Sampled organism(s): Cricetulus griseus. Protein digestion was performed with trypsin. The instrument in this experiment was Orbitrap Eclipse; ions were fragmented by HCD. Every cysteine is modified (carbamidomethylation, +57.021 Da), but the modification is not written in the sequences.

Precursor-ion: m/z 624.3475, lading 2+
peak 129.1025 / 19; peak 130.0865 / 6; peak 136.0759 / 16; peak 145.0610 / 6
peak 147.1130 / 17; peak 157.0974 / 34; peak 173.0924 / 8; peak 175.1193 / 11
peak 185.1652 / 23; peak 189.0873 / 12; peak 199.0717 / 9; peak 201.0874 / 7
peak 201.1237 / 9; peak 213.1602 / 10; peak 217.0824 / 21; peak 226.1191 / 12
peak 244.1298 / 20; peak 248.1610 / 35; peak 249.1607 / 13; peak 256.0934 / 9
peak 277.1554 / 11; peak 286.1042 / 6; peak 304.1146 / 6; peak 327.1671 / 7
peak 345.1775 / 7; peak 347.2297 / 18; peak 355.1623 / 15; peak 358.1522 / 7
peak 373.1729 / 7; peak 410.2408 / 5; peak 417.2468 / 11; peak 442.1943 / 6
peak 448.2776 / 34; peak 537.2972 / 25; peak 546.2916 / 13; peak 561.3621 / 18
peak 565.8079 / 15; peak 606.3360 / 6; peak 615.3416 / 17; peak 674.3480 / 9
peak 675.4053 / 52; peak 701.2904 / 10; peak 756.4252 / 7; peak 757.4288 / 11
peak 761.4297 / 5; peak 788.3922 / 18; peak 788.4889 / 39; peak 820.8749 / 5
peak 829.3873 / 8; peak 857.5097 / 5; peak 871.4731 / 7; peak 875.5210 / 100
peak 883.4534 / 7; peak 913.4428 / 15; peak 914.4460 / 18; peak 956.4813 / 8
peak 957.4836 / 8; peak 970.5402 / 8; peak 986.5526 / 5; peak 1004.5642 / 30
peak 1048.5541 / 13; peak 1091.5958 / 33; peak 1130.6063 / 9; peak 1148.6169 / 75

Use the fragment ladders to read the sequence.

Taking the precursor at m/z 624.3475 with its charge of 2+, we get a neutral mass of 1246.680 Da.

Starting from water plus a proton (19.018), the y series reads from the C-terminus:
y1 147.1130: +128.0952 = K
y2 248.1610: +101.0480 = T
y3 347.2297: +99.0687 = V
y4 448.2776: +101.0479 = T
y5 561.3621: +113.0845 = L/I
y6 675.4053: +114.0432 = N
y7 788.4889: +113.0836 = L/I
y8 875.5210: +87.0321 = S
y9 1004.5642: +129.0432 = E
y10 1091.5958: +87.0316 = S
y11 1148.6169: +57.0211 = G
From the end of the y ladder to the whole peptide (MH+): 99.07 = V

b ions in order from the N-terminus, measured from a proton (1.007):
b(n) 157.0974: +156.0901 = possibly R, or G + V
b(n) 244.1298: +87.0324 = S
b(n) 373.1729: +129.0431 = E

Matched peptide: VGSESLNLTVTK. Calculated mass: 1246.677 Da. The steps do not tell L from I, so the letters chosen there are not shown by the ladders.

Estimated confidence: almost certain
Ions assigned: 129.1025: a2; 130.0865: y1-NH3; 145.0610: int GS; 147.1130: y1; 157.0974: b2; 189.0873: int SE-CO; 199.0717: int SE-H2O; 201.1237: int SL; 217.0824: int SE; 226.1191: b3-H2O; 244.1298: b3; 248.1610: y2; 286.1042: int SES-H2O; 304.1146: int SES; 345.1775: a4; 347.2297: y3; 355.1623: b4-H2O; 373.1729: b4; 442.1943: b5-H2O; 448.2776: y4; 537.2972: y10-H2O^2+; 561.3621: y5; 565.8079: y11-H2O^2+; 615.3416: precursor-H2O^2+; 675.4053: y6; 788.4889: y7; 857.5097: y8-H2O; 875.5210: y8; 883.4534: b9-H2O; 986.5526: y9-H2O; 1004.5642: y9; 1091.5958: y10; 1130.6063: y11-H2O; 1148.6169: y11
Likely interfering peptide: IVYGHLDDPANQEIER (3+), giving 175.1193: y1; 213.1602: b2; 417.2468: y3; 546.2916: y4; 674.3480: y5; 788.3922: y6; 913.4428: b8; 956.4813: y8